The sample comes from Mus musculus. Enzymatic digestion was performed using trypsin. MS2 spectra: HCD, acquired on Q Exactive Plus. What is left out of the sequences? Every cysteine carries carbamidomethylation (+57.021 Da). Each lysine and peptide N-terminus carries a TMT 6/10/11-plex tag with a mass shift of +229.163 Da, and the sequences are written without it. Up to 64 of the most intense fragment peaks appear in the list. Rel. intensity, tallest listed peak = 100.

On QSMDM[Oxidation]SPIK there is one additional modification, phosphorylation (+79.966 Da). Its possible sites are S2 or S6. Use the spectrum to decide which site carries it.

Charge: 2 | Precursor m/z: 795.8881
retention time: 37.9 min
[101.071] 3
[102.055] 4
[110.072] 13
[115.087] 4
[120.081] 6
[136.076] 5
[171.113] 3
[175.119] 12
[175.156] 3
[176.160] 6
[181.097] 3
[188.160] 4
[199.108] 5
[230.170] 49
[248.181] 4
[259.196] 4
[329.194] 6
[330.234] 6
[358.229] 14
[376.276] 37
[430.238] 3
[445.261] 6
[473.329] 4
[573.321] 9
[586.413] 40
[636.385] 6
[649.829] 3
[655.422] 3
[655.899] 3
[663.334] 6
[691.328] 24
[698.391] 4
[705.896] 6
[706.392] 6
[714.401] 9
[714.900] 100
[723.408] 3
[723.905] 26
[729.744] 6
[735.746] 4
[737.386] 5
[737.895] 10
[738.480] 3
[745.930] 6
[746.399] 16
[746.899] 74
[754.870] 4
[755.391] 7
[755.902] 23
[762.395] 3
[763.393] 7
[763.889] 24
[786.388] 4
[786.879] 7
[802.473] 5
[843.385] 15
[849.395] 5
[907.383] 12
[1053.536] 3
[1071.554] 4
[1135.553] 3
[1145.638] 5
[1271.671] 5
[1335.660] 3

site: S6 | peptide: QSMDM[Oxidation]S[Phospho]PIK. Agreement with b2+ at 445.261 and b4+ at 691.328 is found for S6 but not for S2.

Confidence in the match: 0.99
Peak annotations:
* 376.28 = y1+
* 586.41 = y3+
* 358.23 = b1+
* 445.26 = b2+
* 691.33 = b4+
* 802.47 = y5-H3PO4+
* 907.38 = b6-H3PO4+
* 330.23 = a1+
* 663.33 = a4+
* 746.90 = precursor-H3PO4++
* 763.89 = precursor-CH4SO++
* 786.88 = precursor-H2O++
* 101.07 = imm(Q)
* 230.17 = cleaved tag